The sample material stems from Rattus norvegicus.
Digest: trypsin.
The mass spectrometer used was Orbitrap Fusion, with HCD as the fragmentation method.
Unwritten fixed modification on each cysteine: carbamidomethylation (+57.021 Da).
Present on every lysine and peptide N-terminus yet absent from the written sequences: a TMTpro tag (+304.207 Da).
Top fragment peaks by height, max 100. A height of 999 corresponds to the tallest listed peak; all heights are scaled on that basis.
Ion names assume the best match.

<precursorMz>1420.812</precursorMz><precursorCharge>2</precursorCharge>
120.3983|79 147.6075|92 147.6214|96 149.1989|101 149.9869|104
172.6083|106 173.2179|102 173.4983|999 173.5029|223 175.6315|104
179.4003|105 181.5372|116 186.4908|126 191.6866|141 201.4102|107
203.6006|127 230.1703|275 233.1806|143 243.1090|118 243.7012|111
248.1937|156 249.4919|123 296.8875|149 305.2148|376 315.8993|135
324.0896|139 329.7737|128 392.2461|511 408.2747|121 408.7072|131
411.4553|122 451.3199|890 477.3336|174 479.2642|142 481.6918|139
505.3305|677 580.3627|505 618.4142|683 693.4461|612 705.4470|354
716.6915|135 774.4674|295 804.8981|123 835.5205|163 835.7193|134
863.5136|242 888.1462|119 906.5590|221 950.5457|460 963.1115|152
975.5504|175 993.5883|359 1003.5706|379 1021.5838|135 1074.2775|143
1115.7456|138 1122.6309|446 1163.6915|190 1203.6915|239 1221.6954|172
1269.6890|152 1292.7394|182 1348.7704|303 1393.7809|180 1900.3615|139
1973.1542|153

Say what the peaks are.
  451.3199 y1
  580.3627 y2
  693.4461 y3
  906.5590 y5
  993.5883 y6
  1163.6915 y8
  1348.7704 y10
  392.2461 b1
  505.3305 b2
  618.4142 b3
  705.4470 b4
  863.5136 b6
  950.5457 b7
  1021.5838 b8
  1122.6309 b9
  1221.6954 b10
  1292.7394 b11
  1393.7809 b12
  774.4674 b5-H2O
  1003.5706 b8-H2O
  1203.6915 b10-H2O
  477.3336 a2
  835.5205 a6
  243.1090 GQG internal
  305.2148 tag ion

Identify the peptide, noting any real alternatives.
SLLSSASATVATVGQGISNVIEK
Certainty: 0.99
Alternatives: none found

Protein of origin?
Family with sequence similarity 114, member A2 (Fam114a2, A0ABK0LAK6), residues 90 to 112.